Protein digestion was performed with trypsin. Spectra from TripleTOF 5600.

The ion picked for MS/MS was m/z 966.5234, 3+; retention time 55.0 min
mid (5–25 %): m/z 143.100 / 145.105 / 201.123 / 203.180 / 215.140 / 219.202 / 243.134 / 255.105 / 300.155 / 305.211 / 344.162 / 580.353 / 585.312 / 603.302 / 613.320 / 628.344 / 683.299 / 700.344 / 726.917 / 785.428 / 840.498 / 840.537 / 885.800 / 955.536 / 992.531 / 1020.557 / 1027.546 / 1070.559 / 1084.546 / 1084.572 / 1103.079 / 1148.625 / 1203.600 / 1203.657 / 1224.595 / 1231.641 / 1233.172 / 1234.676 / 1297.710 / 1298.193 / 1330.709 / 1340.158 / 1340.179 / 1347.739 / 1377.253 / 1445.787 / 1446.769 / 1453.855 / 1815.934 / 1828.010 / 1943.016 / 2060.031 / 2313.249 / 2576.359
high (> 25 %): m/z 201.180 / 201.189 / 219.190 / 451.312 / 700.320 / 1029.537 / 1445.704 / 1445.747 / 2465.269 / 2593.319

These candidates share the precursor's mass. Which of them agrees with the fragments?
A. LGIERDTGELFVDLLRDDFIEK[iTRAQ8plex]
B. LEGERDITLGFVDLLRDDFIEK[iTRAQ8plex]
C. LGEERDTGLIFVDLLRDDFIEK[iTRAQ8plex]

Answer: B
Count the b and y ions that match: 15 for A, 19 for B and 17 for C.

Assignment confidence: near certain
What each peak is:
| m/z | ion |
|---|---|
| 451.31 | y1 |
| 580.35 | y2 |
| 840.50 | y4 |
| 955.54 | y5 |
| 1070.56 | y6 |
| 726.92 | y9²⁺ |
| 2313.25 | y17 |
| 243.13 | b2 |
| 300.16 | b3 |
| 700.32 | b6 |
| 1027.55 | b9 |
| 1084.57 | b10 |
| 1231.64 | b11 |
| 1330.71 | b12 |
| 1445.75 | b13 |
| 1828.01 | b16 |
| 1943.02 | b17 |
| 1029.54 | b18²⁺ |
| 1103.08 | b19²⁺ |
| 1148.63 | y17-NH3²⁺ |
| 683.30 | b6-NH3 |
| 215.14 | a2 |
| 305.21 | whole tag |